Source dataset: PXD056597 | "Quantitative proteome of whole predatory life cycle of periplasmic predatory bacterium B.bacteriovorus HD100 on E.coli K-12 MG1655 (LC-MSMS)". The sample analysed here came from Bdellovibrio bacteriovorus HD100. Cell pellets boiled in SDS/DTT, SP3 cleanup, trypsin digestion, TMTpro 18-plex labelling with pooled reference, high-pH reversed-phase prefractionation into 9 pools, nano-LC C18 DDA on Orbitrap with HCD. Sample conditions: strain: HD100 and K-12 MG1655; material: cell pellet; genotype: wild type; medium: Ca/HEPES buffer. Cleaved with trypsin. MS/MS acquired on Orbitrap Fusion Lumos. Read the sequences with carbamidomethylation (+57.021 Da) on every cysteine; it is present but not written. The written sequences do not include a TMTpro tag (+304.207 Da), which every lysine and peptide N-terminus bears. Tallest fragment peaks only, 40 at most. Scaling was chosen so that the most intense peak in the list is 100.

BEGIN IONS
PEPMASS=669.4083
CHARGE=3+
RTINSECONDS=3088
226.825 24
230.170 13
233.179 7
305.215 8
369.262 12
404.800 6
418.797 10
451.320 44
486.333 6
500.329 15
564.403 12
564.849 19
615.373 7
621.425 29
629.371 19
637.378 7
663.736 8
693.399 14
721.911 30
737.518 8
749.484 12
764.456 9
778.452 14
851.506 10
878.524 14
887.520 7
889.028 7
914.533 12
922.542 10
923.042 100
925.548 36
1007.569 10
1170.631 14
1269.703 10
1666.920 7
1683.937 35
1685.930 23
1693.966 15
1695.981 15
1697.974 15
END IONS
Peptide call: KVYEEQGIK
Confidence in the match: 0.99
Modifications: only the fixed ones
Elemental formula: C73[13C]21H155N15[15N]6O25
Error: +0.1 ppm
Bond coverage: 8 of 8
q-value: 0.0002
From protein: fructose-bisphosphate aldolase (fba, Q6MKP8)
Protein positions: 219-227
Neutral mass: 2005.203 Da
Fragment ions: y(1) = 451.320 | y(2) = 564.403 | y(3) = 621.425 | y(4) = 749.484 | y(5) = 878.524 | y(6) = 1007.569 | y(7) = 1170.631 | y(8) = 1269.703 | b(1) = 737.518 | b(1)²⁺ = 369.262 | b(2)²⁺ = 418.797 | b(3)²⁺ = 500.329 | b(4)²⁺ = 564.849 | b(5)²⁺ = 629.371 | b(6)²⁺ = 693.399 | b(7)²⁺ = 721.911 | b(8)²⁺ = 778.452 | precursor-NH3³⁺ = 663.736 | cleaved tag = 305.215